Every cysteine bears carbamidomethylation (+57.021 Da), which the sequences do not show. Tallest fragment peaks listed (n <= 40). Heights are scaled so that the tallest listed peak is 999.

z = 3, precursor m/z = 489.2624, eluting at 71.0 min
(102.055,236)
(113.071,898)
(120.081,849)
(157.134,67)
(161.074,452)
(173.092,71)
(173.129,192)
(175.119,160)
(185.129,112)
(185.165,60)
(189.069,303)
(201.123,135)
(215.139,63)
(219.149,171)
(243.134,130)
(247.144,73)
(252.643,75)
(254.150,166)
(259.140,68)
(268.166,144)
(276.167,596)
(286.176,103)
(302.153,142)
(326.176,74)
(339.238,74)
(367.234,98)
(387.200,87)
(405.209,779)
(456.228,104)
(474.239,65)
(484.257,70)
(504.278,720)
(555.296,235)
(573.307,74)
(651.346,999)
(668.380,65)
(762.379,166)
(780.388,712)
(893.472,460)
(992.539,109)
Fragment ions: 102.055 Imm-E | 120.081 Imm-F | 157.134 internal LA-CO | 161.074 a2 | 173.092 internal AT | 173.129 internal TV-CO | 175.119 y1 | 185.129 internal LA | 189.069 b2 | 201.123 internal TV | 215.139 internal LE-CO | 219.149 internal FV-CO | 243.134 internal LE | 247.144 internal FV | 252.643 y4++ | 259.140 y2-NH3 | 268.166 internal LAT-H2O | 276.167 y2 | 286.176 internal LAT | 302.153 b3 | 326.176 y5++ | 387.200 y3-H2O | 405.209 y3 | 456.228 b5-H2O | 474.239 b5 | 504.278 y4 | 555.296 b6-H2O | 573.307 b6 | 651.346 y5 | 668.380 b7-H2O | 762.379 y6-H2O | 780.388 y6 | 893.472 y7 | 992.539 y8
Putative IDs:
#1 GMLATVLEFVETR [very high]
Formula: C65H108N16O20S
Calculated mass: 1464.7647 Da
Bonds covered: 10 of 12
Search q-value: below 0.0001
Observed mass: 1464.765 Da
Order not fixed by the main ion series: G1-M2, A4-T5

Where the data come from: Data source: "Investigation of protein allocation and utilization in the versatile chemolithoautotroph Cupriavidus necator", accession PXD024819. Sampled organism(s): Cupriavidus necator H16. Sample conditions: strain: H16 (DSM 428); genome: GCA_000009285.2; material: whole cells; setting: chemostat steady state; medium: minimal medium, ammonium limitation (fructose carbon source); dilution rate: 0.20 per hour. The sample was digested using trypsin. Precursors were fragmented using HCD; instrument: Q Exactive HF.